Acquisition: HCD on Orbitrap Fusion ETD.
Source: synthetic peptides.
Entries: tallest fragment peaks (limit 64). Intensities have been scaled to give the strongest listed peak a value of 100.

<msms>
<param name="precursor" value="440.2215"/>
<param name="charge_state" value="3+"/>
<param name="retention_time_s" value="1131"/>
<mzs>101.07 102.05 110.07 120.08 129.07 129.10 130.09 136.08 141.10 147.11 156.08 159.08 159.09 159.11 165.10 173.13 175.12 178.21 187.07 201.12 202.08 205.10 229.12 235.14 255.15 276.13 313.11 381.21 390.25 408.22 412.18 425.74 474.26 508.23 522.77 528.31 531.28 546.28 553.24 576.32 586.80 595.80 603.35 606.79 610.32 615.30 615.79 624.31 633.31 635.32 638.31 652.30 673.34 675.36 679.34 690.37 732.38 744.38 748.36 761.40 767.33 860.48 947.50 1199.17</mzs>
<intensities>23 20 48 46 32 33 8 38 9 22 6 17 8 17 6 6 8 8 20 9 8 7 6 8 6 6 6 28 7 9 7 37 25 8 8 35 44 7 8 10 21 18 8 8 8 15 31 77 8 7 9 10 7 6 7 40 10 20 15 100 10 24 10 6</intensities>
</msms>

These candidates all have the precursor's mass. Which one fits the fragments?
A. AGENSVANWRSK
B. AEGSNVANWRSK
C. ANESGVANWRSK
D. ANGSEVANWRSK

It's A: AGENSVANWRSK. Looking at matched b and y ions, we get 13 for A, 10 for B, 9 for C and 9 for D.

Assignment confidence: very strong
Labelled peaks: a2 = 101.07; immonium E = 102.05; b2 = 129.07; y1-H2O = 129.10; y1-NH3 = 130.09; y1 = 147.11; int(GE-CO) = 159.08; immonium W = 159.09; int(GE) = 187.07; int(NS) = 202.08; y6++ = 381.21; y3 = 390.25; y8++ = 474.26; y9-NH3++ = 522.77; y9++ = 531.28; y4 = 576.32; y10++ = 595.80; y11-H2O++ = 615.30; y11-NH3++ = 615.79; y11++ = 624.31; y5-NH3 = 673.34; y5 = 690.37; y6-NH3 = 744.38; y6 = 761.40; y7 = 860.48; y8 = 947.50